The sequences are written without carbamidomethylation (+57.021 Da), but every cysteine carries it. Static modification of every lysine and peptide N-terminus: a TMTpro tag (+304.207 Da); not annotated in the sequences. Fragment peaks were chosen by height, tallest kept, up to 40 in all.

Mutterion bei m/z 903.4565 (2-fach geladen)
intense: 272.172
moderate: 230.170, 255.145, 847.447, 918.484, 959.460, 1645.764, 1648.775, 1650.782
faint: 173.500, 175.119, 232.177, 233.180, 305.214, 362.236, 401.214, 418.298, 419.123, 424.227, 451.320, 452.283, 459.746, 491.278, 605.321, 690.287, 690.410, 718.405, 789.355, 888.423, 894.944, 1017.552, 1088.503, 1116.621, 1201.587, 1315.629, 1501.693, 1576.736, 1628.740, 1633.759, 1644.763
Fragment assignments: 175.119 y1, 272.172 y2, 401.214 y3, 690.287 y5, 789.355 y6, 888.423 y7, 959.460 y8, 1088.503 y9, 1201.587 y10, 1315.629 y11, 362.236 b1, 491.278 b2, 605.321 b3, 718.405 b4, 847.447 b5, 918.484 b6, 1017.552 b7, 1116.621 b8, 255.145 y2-NH3, 690.410 a4, 894.944 prec-NH3++, 419.123 internal CEE, 305.214 cleaved tag
Possible identities: {"GENLEAVVCEEPR": "high"}
PTMs: only the fixed ones; Molecular formula: C69[13C]7H125N19[15N]2O27S; Error: +1.9 ppm; Bonds covered: 11 of 12; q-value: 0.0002; Order not fixed by the main ion series: C9-E10

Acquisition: Biological source: Rattus norvegicus. Recorded for this sample: material: whole brain. Protein cleavage by trypsin. Mass spectrometer Orbitrap Fusion, fragmentation HCD.